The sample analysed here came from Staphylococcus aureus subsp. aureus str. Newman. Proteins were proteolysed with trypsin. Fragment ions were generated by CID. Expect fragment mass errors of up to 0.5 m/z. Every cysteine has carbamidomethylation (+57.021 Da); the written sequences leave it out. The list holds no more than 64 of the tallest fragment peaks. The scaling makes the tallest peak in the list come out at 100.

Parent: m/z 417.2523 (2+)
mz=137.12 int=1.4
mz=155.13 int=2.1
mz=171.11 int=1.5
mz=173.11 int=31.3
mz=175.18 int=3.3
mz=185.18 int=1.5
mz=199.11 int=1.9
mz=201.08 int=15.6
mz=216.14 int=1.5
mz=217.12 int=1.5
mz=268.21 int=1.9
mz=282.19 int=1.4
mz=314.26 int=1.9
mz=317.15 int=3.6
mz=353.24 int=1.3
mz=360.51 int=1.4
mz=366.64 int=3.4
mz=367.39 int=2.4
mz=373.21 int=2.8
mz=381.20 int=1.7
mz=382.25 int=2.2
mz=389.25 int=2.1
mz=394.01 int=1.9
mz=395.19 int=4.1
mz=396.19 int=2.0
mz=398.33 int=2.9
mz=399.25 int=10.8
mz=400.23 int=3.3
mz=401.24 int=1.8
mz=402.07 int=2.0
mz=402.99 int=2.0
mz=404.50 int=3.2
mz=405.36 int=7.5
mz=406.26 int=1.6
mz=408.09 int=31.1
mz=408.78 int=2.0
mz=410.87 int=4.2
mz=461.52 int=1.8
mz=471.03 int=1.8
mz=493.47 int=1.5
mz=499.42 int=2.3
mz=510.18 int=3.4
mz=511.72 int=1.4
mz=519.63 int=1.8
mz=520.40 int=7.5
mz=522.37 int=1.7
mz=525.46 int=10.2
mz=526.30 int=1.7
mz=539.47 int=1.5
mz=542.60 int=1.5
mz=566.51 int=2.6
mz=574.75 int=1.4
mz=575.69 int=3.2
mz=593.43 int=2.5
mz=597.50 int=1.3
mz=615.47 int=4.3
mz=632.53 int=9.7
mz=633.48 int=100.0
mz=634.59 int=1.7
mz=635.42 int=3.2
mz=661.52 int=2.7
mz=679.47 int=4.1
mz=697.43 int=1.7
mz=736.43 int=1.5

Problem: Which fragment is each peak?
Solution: y1 = 155.13, y3 = 405.36, y4 = 520.40, y5 = 633.48, b2 = 201.08, b5 = 566.51, b6 = 679.47, y5-H2O = 615.47, b6-H2O = 661.52, a2 = 173.11, p-H2O 2+ = 408.09, y3 isotope = 406.26, y5 isotope = 634.59

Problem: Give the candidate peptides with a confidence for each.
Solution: TVLDHLK(+8)
Estimated probability: 99%

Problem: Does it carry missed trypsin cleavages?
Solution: It has none.